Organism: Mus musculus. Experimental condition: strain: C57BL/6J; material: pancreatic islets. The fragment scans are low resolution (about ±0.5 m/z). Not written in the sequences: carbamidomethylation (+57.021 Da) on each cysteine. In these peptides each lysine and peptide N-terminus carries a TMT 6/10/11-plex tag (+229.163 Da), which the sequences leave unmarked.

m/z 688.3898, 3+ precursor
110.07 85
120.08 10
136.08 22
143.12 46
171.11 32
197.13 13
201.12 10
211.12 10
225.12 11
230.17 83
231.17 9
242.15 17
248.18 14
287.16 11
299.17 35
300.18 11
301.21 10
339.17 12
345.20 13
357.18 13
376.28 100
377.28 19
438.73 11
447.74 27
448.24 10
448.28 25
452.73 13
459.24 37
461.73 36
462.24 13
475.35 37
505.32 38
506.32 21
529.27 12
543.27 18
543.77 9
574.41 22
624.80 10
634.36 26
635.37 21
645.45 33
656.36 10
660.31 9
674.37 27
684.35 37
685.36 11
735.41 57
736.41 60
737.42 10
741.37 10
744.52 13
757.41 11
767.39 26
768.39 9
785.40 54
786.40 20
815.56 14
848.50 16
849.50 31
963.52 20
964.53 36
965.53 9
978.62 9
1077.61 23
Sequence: M[Oxidation]AGIS[Phospho]HLMPVLIVK (firm)
Chemical formula: C85[13C]8H162N19[15N]2O24PS2 | Calculated mass: 2062.1490 Da | Precursor mass error: -0.7 ppm | Share of listed intensity explained: 29% | Bonds covered: 6 of 13 | Measured neutral mass: 2062.148 Da | Order not fixed by the main ion series: M1-A2, I4-S5, L7-I12
Fragment ions:
mz,ion
376.28,y1
110.07,immonium H
785.40,b5
505.32,b3
475.35,y2
461.73,b6++
767.39,b5-H2O
448.28,b2
786.40,b5 13C
757.41,a5
768.39,b5-H2O 13C